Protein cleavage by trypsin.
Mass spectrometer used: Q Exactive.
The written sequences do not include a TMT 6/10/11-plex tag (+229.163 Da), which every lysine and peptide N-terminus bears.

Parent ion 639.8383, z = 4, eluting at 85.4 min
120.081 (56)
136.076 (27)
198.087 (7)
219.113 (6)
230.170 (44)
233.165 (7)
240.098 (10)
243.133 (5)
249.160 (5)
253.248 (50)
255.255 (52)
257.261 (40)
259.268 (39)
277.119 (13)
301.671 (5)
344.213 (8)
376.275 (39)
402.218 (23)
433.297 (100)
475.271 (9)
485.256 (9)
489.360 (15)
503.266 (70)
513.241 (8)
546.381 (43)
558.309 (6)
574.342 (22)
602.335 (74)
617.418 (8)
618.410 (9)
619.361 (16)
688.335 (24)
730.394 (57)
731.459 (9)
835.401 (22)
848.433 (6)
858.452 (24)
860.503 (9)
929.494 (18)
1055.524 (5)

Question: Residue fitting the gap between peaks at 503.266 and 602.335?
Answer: Peak-to-peak difference 99.069; matches valine (V), residue mass 99.068.

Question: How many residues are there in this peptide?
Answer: Residue count: 20.

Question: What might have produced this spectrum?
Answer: GDTVQQAGSAFEYLENALGK (confidence 99%)

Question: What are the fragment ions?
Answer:
376.275 → y1
433.297 → y2
546.381 → y3
617.418 → y4
731.459 → y5
860.503 → y6
402.218 → b2
503.266 → b3
602.335 → b4
730.394 → b5
858.452 → b6
929.494 → b7
485.256 → b3-H2O
1055.524 → b9-H2O
475.271 → a3
574.342 → a4
219.113 → int AF
243.133 → int LE
277.119 → int FE
120.081 → immonium F
136.076 → immonium Y
230.170 → tag ion

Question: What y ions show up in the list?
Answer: y1, y2, y3, y4, y5 and y6.

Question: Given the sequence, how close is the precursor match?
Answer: The error is -1.3 ppm relative to the theoretical m/z of 639.8391.